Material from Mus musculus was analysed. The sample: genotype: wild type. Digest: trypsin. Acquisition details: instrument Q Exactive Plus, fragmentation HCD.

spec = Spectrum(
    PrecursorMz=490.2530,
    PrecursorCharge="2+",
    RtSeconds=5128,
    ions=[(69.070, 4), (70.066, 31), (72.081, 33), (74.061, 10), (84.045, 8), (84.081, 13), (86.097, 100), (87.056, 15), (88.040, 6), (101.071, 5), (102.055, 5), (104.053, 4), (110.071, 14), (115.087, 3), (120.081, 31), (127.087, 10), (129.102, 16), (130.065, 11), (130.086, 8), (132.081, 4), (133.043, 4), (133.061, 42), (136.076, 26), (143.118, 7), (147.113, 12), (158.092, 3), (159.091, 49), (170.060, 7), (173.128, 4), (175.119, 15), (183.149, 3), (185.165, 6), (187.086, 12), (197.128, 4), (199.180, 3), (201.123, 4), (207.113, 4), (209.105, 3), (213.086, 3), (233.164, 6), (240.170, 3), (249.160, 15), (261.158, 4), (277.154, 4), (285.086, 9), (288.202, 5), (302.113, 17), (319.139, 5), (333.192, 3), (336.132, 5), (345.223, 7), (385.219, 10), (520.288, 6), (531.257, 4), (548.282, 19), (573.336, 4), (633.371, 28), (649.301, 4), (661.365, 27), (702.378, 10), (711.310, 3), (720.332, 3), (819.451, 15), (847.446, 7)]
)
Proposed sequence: LRDYIWN (fairly high)
Chemical formula: C46H66N12O12
Theoretical neutral mass: 978.4923 Da
Share of listed intensity explained: 49%
Cleavages seen: 4 of 6
From protein: Citrate synthase, mitochondrial (Cs, Q9CZU6)
Protein positions: 328-334
Specificity: one end was not made by the enzyme
Ion assignments:
immonium L/I 86.097
immonium N 87.056
immonium D 88.040
y1 133.061
immonium Y 136.076
immonium W 159.091
y2-NH3 302.113
y2 319.139
b3 385.219
a4 520.288
b4-NH3 531.257
b4 548.282
a5 633.371
b5 661.365
a6 819.451
b6 847.446